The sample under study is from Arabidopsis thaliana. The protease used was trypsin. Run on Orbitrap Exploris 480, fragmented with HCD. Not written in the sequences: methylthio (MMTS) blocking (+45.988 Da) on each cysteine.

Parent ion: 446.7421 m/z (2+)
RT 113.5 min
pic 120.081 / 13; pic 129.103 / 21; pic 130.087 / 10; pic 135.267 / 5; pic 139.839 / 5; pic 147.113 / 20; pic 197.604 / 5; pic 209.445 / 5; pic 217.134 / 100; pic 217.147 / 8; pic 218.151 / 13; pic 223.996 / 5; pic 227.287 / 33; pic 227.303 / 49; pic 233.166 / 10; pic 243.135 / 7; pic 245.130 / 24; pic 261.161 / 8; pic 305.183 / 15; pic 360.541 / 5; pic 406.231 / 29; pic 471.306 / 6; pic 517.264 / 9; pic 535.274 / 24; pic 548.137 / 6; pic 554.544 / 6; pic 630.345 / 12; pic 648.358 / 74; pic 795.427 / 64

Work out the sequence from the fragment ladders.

A neutral mass of 891.470 Da follows from the precursor at m/z 446.7421 with charge 2+.

In the y series, reading runs from the C-terminus and begins at water plus a proton (19.018):
y1 147.113: +128.095 = K
y2 218.151: +71.038 = A
y3 305.183: +87.032 = S
y4 406.231: +101.048 = T
y5 535.274: +129.043 = E
y6 648.358: +113.084 = L/I
y7 795.427: +147.069 = F
Delta mass, final y ion to intact peptide (MH+): 97.05 = P

The spectrum matches PFLETSAK, whose calculated mass is 891.470 Da. The mass differences alone cannot distinguish L from I.

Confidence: 0.99
Peak assignments:
* 120.08 = imm. F
* 129.10 = y1-18
* 130.09 = y1-17
* 147.11 = y1
* 217.13 = a2
* 218.15 = y2
* 233.17 = int. FL-28
* 243.14 = int. LE
* 245.13 = b2
* 261.16 = int. FL
* 305.18 = y3
* 406.23 = y4
* 517.26 = y5-18
* 535.27 = y5
* 630.35 = y6-18
* 648.36 = y6
* 795.43 = y7